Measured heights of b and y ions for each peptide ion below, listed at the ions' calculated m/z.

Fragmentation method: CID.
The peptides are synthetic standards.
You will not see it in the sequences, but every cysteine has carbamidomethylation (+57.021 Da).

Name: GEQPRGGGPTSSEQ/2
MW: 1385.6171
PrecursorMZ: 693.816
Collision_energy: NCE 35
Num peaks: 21
276.119 4 y2
315.130 7 b3
363.151 6 y3
450.183 4 y4
469.228 2 b10²⁺
536.755 13 y11²⁺
568.284 7 b5
600.784 19 y12²⁺
620.781 100 b13²⁺
625.305 1 b6
648.284 7 y6
682.327 5 b7
705.305 2 y7
739.348 4 b8
762.326 2 y8
819.348 3 y9
937.449 10 b10
1024.481 21 b11
1072.502 27 y11
1111.513 15 b12
1240.555 26 b13

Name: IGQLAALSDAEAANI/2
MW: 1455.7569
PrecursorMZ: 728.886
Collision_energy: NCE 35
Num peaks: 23
246.145 21 y2
299.171 8 b3
317.182 6 y3
388.219 12 y4
412.255 12 b4
483.293 39 b5
517.262 9 y5
554.330 73 b6
588.299 9 y6
667.414 100 b7
703.326 21 y7
754.446 14 b8
790.358 62 y8
869.473 14 b9
903.442 30 y9
940.510 23 b10
974.479 20 y10
1045.516 8 y11
1069.552 56 b11
1140.589 33 b12
1158.600 3 y12
1211.627 86 b13
1325.670 8 b14

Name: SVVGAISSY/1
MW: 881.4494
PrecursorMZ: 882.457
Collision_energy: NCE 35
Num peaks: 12
269.113 3 y2
343.198 3 b4
356.145 6 y3
414.235 18 b5
469.229 9 y4
527.319 62 b6
540.266 5 y5
597.288 19 y6
614.351 35 b7
696.356 43 y7
701.383 100 b8
795.425 2 y8

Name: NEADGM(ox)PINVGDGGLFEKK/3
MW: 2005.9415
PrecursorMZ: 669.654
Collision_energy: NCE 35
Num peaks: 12
244.093 9 b2
315.130 4 b3
430.157 3 b4
582.306 3 y11²⁺
634.214 3 b6
638.848 1 y12²⁺
687.375 25 y13²⁺
760.893 4 y14²⁺
778.446 2 y7
789.403 26 y15²⁺
846.917 46 y16²⁺
882.435 100 y17²⁺

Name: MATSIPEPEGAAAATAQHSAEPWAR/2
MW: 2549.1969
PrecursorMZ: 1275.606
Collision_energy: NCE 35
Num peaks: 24
529.288 80 y4
658.331 10 y5
729.368 15 y6
730.344 10 b7
816.400 45 y7
910.937 100 y18²⁺
953.459 50 y8
1080.527 25 y21²⁺
1081.517 45 y9
1084.498 5 b11
1152.554 30 y10
1153.031 35 b23²⁺
1253.602 40 y11
1324.639 35 y12
1395.676 30 y13
1398.657 5 b15
1466.714 25 y14
1469.694 5 b16
1537.751 5 y15
1594.772 25 y16
1597.753 10 b17
1734.812 10 b18
1820.867 45 y18
1821.844 100 b19

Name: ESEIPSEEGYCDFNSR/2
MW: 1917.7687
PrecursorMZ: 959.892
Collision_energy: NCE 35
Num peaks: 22
346.124 7 b3
376.194 1 y3
459.209 6 b4
523.262 4 y4
638.289 4 y5
730.791 100 y12²⁺
772.336 3 b7
787.333 13 y13²⁺
798.320 10 y6
851.854 2 y14²⁺
895.370 2 y15²⁺
901.379 4 b8
1018.405 15 y8
1121.463 4 b10
1147.447 11 y9
1276.490 3 y10
1281.494 2 b11
1363.522 3 y11
1396.521 2 b12
1460.575 77 y12
1543.589 1 b13
1573.659 2 y13

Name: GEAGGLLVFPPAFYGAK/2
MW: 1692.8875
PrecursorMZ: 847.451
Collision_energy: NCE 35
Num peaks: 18
438.235 3 y4
485.235 4 b6
548.795 3 y10²⁺
585.303 4 y5
598.320 12 b7
656.340 2 y6
697.388 37 b8
753.393 6 y7
754.419 2 y15²⁺
850.446 1 y8
941.509 1 b10
997.514 100 y9
1096.583 41 y10
1109.599 1 b12
1209.667 21 y11
1256.667 2 b13
1322.751 1 y12
1419.731 2 b14

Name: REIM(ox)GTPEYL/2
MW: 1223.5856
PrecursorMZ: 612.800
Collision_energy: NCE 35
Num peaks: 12
295.165 17 y2
399.235 4 b3
465.721 4 b8²⁺
521.261 83 y4
546.270 10 b4
547.253 98 b9²⁺
622.308 1 y5
679.330 4 y6
704.340 100 b6
826.365 3 y7
930.435 37 b8
1093.498 6 b9

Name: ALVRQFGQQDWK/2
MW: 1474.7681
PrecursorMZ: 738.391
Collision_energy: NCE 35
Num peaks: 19
333.192 33 y2
440.298 2 b4
448.219 2 y3
568.357 4 b5
572.299 2 b10²⁺
576.278 3 y4
646.331 4 y10²⁺
665.339 6 b11²⁺
704.336 1 y5
715.425 10 b6
761.358 5 y6
772.446 5 b7
900.505 10 b8
908.426 3 y7
1028.564 9 b9
1036.485 1 y8
1143.591 100 b10
1192.586 2 y9
1329.670 12 b11

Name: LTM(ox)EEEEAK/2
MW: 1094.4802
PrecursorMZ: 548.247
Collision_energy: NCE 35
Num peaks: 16
215.139 19 b2
218.150 16 y2
347.193 8 y3
362.174 4 b3
367.664 6 y6²⁺
441.181 80 y7²⁺
476.235 14 y4
491.217 63 b4
605.278 19 y5
620.260 7 b5
734.320 38 y6
749.302 6 b6
878.345 15 b7
881.356 100 y7
949.382 9 b8
982.403 14 y8